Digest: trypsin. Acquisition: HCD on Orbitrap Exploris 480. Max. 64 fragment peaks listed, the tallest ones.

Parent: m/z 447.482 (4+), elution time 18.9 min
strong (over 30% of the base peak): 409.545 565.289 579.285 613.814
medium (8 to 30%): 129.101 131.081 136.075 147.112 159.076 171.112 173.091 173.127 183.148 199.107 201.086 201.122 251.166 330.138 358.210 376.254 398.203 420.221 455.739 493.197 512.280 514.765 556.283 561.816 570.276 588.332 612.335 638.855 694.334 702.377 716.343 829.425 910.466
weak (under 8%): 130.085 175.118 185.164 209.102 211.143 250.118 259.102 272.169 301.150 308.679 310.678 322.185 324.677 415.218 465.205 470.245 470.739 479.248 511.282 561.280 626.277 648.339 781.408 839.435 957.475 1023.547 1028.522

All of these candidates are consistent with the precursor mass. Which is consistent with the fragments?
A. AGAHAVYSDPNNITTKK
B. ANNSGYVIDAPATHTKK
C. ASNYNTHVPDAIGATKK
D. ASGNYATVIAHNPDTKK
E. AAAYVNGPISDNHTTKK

D, namely ASGNYATVIAHNPDTKK.

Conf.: 99%
Peak annotations:
m/z 129.101: y1-H2O
m/z 130.085: y1-NH3
m/z 131.081: a2
m/z 136.075: imm Y
m/z 147.112: y1
m/z 159.076: b2
m/z 259.102: internal SGN
m/z 322.185: internal IAH
m/z 330.138: b4
m/z 376.254: y3
m/z 420.221: y7++
m/z 455.739: y8++
m/z 465.205: a5
m/z 493.197: b5
m/z 512.280: y9++
m/z 561.816: y10++
m/z 588.332: y5
m/z 612.335: y11++
m/z 638.855: y12-H2O++
m/z 702.377: y6
m/z 839.435: y7
m/z 910.466: y8
m/z 1023.547: y9